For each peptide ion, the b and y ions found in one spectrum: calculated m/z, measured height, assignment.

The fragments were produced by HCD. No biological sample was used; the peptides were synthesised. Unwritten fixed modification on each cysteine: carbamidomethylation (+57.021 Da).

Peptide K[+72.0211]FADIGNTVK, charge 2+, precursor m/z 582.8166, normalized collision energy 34
mz[147.113]=27 [y1+]
mz[246.181]=11 [y2+]
mz[347.229]=13 [y3+]
mz[348.192]=22 [b2+]
mz[419.229]=22 [b3+]
mz[461.272]=6 [y4+]
mz[518.293]=24 [y5+]
mz[534.256]=10 [b4+]
mz[631.377]=30 [y6+]
mz[647.340]=5 [b5+]
mz[746.404]=37 [y7+]
mz[817.441]=100 [y8+]
mz[964.510]=60 [y9+]

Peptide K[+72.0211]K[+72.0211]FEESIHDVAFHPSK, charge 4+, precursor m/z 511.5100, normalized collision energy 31
mz[147.113]=44 [y1+]
mz[166.102]=18 [y3++]
mz[201.123]=16 [b2++]
mz[234.145]=38 [y2+]
mz[234.632]=8 [y4++]
mz[308.166]=3 [y5++]
mz[331.198]=100 [y3+]
mz[346.510]=36 [y9+++]
mz[384.205]=20 [y10+++]
mz[393.219]=14 [y7++]
mz[401.239]=23 [b2+]
mz[413.216]=13 [y11+++]
mz[450.732]=6 [y8++]
mz[456.230]=10 [y12+++]
mz[468.257]=16 [y4+]
mz[503.758]=2 [b7++]
mz[519.262]=54 [y9++]
mz[548.267]=5 [y14+++]
mz[548.308]=19 [b3+]
mz[571.614]=3 [b13+++]
mz[572.288]=6 [b8++]
mz[575.804]=2 [y10++]
mz[614.972]=12 [y15+++]
mz[615.325]=26 [y5+]
mz[619.320]=13 [y11++]
mz[629.801]=32 [b9++]
mz[632.976]=2 [b15+++]
mz[677.350]=7 [b4+]
mz[679.335]=33 [b10++]
mz[683.841]=28 [y12++]
mz[686.362]=15 [y6+]
mz[714.854]=58 [b11++]
mz[748.362]=20 [y13++]
mz[785.430]=10 [y7+]
mz[788.388]=15 [b12++]
mz[806.393]=7 [b5+]
mz[821.897]=5 [y14++]
mz[856.918]=2 [b13++]
mz[893.425]=11 [b6+]
mz[900.457]=20 [y8+]
mz[1037.516]=8 [y9+]
mz[1357.663]=1 [b10+]
mz[1428.701]=1 [b11+]
mz[1575.769]=1 [b12+]

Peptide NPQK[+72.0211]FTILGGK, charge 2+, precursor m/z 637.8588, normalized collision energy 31
mz[147.113]=42 [y1+]
mz[204.134]=26 [y2+]
mz[212.103]=18 [b2+]
mz[244.166]=16 [y5++]
mz[261.156]=86 [y3+]
mz[340.162]=24 [b3+]
mz[374.240]=70 [y4+]
mz[394.701]=2 [b6++]
mz[487.324]=20 [y5+]
mz[532.311]=1 [y9++]
mz[540.278]=8 [b4+]
mz[564.806]=2 [b10++]
mz[580.837]=100 [y10++]
mz[588.372]=42 [y6+]
mz[687.346]=11 [b5+]
mz[735.440]=91 [y7+]
mz[788.394]=5 [b6+]
mz[901.478]=5 [b7+]
mz[935.556]=65 [y8+]
mz[1063.615]=17 [y9+]
mz[1071.583]=3 [b9+]

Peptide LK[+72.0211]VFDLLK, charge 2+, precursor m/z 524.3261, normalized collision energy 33
mz[147.113]=26 [y1+]
mz[260.197]=22 [y2+]
mz[314.207]=56 [b2+]
mz[373.281]=15 [y3+]
mz[413.276]=12 [b3+]
mz[467.784]=8 [y7++]
mz[488.308]=16 [y4+]
mz[560.344]=7 [b4+]
mz[635.376]=40 [y5+]
mz[675.371]=13 [b5+]
mz[734.445]=100 [y6+]
mz[788.455]=4 [b6+]
mz[934.561]=38 [y7+]

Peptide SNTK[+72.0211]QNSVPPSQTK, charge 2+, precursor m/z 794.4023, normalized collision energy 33
mz[147.113]=2 [y1+]
mz[202.082]=5 [b2+]
mz[248.160]=2 [y2+]
mz[303.130]=2 [b3+]
mz[376.219]=2 [y3+]
mz[463.251]=3 [y4+]
mz[503.246]=3 [b4+]
mz[560.304]=8 [y5+]
mz[631.305]=2 [b5+]
mz[657.357]=100 [y6+]
mz[756.425]=6 [y7+]
mz[843.457]=2 [y8+]
mz[957.500]=6 [y9+]
mz[1085.559]=6 [y10+]
mz[1285.675]=2 [y11+]

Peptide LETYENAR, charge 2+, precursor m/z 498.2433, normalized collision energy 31
mz[175.119]=36 [y1+]
mz[243.134]=48 [b2+]
mz[246.156]=4 [y2+]
mz[326.656]=4 [y5++]
mz[344.182]=5 [b3+]
mz[360.199]=17 [y3+]
mz[377.180]=2 [y6++]
mz[489.242]=33 [y4+]
mz[636.288]=2 [b5+]
mz[652.305]=30 [y5+]
mz[753.353]=100 [y6+]
mz[821.368]=1 [b7+]
mz[882.395]=23 [y7+]

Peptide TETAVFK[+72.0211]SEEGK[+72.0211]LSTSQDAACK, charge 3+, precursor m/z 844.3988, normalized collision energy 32
mz[147.113]=93 [y1+]
mz[231.098]=100 [b2+]
mz[282.626]=7 [y5++]
mz[307.143]=5 [y2+]
mz[332.145]=48 [b3+]
mz[346.655]=19 [y6++]
mz[378.181]=2 [y3+]
mz[403.182]=58 [b4+]
mz[502.251]=58 [b5+]
mz[533.259]=11 [b9++]
mz[626.291]=11 [b11++]
mz[640.811]=17 [y11++]
mz[649.319]=27 [b6+]
mz[692.303]=13 [y6+]
mz[726.349]=36 [b12++]
mz[733.843]=2 [y13++]
mz[826.407]=54 [b14++]
mz[849.435]=60 [b7+]
mz[880.383]=4 [y8+]
mz[936.467]=11 [b8+]
mz[941.939]=7 [y16++]
mz[1015.473]=10 [y17++]
mz[1065.510]=9 [b9+]
mz[1151.049]=7 [y20++]
mz[1194.552]=2 [b10+]
mz[1251.574]=2 [b11+]
mz[1451.690]=8 [b12+]

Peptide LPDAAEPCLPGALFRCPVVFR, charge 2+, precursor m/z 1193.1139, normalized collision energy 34
mz[175.119]=7 [y1+]
mz[211.144]=17 [b2+]
mz[326.171]=100 [b3+]
mz[397.208]=52 [b4+]
mz[468.245]=5 [b5+]
mz[597.288]=33 [b6+]
mz[694.341]=36 [b7+]
mz[933.509]=27 [y7+]
mz[1193.661]=10 [y9+]